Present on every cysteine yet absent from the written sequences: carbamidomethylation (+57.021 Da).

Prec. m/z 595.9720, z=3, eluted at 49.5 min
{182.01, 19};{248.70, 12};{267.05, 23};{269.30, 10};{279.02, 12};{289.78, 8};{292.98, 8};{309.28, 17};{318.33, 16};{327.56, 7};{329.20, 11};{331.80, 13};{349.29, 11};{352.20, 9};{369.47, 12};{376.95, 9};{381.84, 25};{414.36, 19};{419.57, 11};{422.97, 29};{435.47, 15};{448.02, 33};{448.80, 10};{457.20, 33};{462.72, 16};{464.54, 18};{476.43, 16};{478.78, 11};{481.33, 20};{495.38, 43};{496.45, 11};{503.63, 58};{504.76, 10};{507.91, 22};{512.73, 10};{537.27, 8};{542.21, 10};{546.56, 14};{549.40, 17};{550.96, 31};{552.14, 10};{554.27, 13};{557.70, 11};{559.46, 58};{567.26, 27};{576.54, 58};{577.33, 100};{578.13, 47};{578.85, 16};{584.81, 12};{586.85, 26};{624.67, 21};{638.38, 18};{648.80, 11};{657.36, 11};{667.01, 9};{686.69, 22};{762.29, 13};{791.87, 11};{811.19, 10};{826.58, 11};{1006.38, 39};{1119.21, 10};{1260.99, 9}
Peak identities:
554.27  y9(2+)
289.78  b5(2+)
624.67  b11-18(2+)
503.63  y8(2+) or b9(2+)
762.29  y6-18 or b7-18
1006.38  y8 or b9
Best candidate: TTFIDTTPELFEFPK
Reliability: fairly confident, 90%
Modifications: none
Chemical formula: C85H124N16O26
Calculated mass: 1784.8873 Da
Precursor mass error: +3.9 ppm
Intensity explained: 12%
Bond coverage: 2 of 14
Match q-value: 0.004
Species: Trichococcus patagoniensis
Neutral mass: 1784.894 Da
Order not shown by the fragments: T1-D5, T7-K15

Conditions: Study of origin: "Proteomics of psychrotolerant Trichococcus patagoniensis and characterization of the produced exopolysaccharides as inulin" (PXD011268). The sample was obtained from Trichococcus patagoniensis. Conditions of this sample: strain: DSM 18806T; material: cells; treatment: growth at 30 °C; extract: French press lysate, in-gel tryptic digest; fraction: gel slice d. Peptides were generated by digestion with trypsin. Run on LTQ Orbitrap, fragmented with CID. MS2 resolution: low (0.5 m/z tolerance).